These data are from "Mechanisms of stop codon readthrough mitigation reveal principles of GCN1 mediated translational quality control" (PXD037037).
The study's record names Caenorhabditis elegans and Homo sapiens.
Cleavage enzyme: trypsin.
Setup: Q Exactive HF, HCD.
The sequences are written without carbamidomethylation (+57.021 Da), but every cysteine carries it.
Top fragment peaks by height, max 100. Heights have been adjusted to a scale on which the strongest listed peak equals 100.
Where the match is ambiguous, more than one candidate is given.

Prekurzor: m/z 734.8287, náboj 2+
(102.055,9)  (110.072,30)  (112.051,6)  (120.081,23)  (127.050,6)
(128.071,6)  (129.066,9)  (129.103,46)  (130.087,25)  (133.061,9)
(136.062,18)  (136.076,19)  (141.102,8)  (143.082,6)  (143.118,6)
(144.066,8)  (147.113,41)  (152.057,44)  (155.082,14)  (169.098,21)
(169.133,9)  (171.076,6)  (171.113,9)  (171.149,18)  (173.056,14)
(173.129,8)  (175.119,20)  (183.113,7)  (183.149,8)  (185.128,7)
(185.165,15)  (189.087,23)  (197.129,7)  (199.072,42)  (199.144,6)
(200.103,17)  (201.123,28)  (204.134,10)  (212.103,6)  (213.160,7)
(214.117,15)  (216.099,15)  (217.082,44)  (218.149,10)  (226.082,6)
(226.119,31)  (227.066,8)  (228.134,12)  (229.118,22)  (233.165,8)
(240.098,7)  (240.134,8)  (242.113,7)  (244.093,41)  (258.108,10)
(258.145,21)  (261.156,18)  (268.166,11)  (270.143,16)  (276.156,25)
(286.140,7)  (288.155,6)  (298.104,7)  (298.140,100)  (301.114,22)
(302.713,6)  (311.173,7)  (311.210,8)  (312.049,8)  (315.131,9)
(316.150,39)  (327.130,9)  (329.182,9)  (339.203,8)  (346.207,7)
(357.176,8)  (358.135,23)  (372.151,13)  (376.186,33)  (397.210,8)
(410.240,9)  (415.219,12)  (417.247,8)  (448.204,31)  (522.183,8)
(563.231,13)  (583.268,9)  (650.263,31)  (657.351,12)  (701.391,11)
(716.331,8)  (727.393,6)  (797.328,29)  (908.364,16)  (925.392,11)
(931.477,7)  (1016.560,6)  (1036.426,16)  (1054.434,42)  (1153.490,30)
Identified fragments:
102.06  Imm-E
120.08  Imm-F
129.10  y1-H2O
130.09  y1-NH3
147.11  y1
189.09  a2
199.07  b2-H2O
217.08  b2
258.15  y2-H2O
276.16  y2
288.16  a3
298.14  b3-H2O
316.15  b3
357.18  int. VEQ
397.21  b4-H2O
415.22  b4
448.20  y4
563.23  y5
650.26  y6
797.33  y7
908.36  y8-NH3
925.39  y8
1036.43  y9-H2O
1054.43  y9
Suggested sequence: DTVVEQFSN[Deamidated]GDEK, probability 0.99
Precursor mass error: +4.3 ppm; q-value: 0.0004; Taxon: Caenorhabditis elegans; Neutral mass: 1467.643 Da